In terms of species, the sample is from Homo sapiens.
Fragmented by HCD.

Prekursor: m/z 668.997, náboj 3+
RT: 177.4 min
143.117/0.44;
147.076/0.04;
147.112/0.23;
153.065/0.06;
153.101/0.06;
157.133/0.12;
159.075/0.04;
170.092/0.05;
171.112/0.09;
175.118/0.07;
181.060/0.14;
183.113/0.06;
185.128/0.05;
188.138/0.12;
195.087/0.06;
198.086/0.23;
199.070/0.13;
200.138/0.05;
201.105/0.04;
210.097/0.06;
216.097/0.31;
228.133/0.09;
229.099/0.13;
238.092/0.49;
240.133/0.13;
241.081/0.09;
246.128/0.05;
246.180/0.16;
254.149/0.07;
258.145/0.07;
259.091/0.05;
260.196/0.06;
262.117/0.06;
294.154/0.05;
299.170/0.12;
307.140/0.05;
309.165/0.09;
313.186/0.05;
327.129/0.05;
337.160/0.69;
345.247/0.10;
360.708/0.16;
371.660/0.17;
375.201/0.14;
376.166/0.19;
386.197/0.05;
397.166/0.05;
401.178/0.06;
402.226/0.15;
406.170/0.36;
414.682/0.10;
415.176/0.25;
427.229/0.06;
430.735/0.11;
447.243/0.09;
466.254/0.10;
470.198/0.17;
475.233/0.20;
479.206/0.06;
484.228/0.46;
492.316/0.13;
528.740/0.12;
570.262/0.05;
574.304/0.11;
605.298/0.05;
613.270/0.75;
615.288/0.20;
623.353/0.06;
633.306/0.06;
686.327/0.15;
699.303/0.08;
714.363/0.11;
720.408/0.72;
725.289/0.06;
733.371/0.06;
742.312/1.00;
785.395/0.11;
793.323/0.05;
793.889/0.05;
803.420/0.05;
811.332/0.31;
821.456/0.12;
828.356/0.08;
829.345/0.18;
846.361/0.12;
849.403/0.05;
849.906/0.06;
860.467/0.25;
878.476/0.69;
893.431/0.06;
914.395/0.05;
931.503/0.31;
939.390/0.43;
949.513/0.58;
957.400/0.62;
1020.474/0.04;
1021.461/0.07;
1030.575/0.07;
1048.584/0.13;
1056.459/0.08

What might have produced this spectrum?
[Carbamyl]-GHVFEESQVAGTPMFVVK (confidence 0.99)

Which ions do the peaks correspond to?
742.312 b6, 613.270 b5, 720.408 y6, 337.160 b3, 878.476 y8, 957.400 b8, 949.513 y9, 238.092 b2, 484.228 b4, 143.117 int VA-28, 939.390 b8-18, 406.170 b7-18^2, 931.503 y9-18, 216.097 int SQ, 811.332 b7-18, 415.176 b7^2, 860.467 y8-18, 147.112 y1, 198.086 int SQ-18, 475.233 int PMFV, 376.166 int PMF, 829.345 b7, 371.660 b6^2, 470.198 b8-18^2, 360.708 y6^2, 246.180 y2, 402.226 y7-18^2, 1048.584 y10, 229.099 int PM, 492.316 y4, 299.170 int QVA, 528.740 b9^2, 821.456 y7, 430.735 y8-18^2, 574.304 int PMFVV, 345.247 y3, 466.254 y9-18^2, 309.165 a3, 228.133 int QV, 171.112 int VA, 241.081 int EE-18, 1030.575 y10-18, 479.206 b8^2, 623.353 y5, 210.097 a2, 259.091 int EE, 200.138 int QV-28, 307.140 b5^2, 159.075 int GT, 201.105 int PM-28

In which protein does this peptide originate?
Elongation factor 2 (EEF2, P13639), residues 768 to 785.

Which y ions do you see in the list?
y1, y2, y3, y4, y5, y6, y7, y8, y9 and y10.

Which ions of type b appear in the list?
b2, b3, b4, b5, b6, b7, b8 and b9.